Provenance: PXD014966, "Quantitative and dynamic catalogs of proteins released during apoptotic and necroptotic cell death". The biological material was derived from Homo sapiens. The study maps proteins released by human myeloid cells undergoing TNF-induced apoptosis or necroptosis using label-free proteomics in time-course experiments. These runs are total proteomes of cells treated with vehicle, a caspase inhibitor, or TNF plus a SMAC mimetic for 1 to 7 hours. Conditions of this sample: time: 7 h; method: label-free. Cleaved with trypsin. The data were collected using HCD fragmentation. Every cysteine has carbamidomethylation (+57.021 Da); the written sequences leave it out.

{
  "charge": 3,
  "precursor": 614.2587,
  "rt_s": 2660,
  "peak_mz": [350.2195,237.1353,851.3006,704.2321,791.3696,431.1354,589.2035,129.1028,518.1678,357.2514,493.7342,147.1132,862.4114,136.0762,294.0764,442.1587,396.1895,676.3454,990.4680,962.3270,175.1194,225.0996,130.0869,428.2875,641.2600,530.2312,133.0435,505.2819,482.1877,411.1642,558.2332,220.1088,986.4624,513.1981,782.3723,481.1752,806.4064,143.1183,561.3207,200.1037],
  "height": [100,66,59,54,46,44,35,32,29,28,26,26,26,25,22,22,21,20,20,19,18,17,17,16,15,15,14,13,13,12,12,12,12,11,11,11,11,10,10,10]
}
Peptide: VHIPNDDAQFDASHCD
Estimated probability: 99%
Mods: only the fixed ones
Molecular formula: C76H109N23O29S
Theoretical neutral mass: 1839.7482 Da
Error: +3.3 ppm
Explained intensity: 68%
Cleavages seen: 12 of 15
Protein's organism: Homo sapiens
Residues whose order the peaks leave open: V1-H2, P4-N5, C15-D16
Labelled peaks: 350.2195 (b3), 237.1353 (b2), 851.3006 (y7), 704.2321 (y6), 791.3696 (b7), 431.1354 (y3), 589.2035 (y5), 518.1678 (y4), 862.4114 (b8), 294.0764 (y2), 442.1587 (int PNDD), 396.1895 (b7^2), 676.3454 (b6), 990.4680 (b9), 962.3270 (y8-NH3), 225.0996 (int SH), 133.0435 (imm. C(cam)), 411.1642 (int DASH), 513.1981 (int PNDDA), 481.1752 (y8-H2O^2), 561.3207 (b5), 200.1037 (int AQ)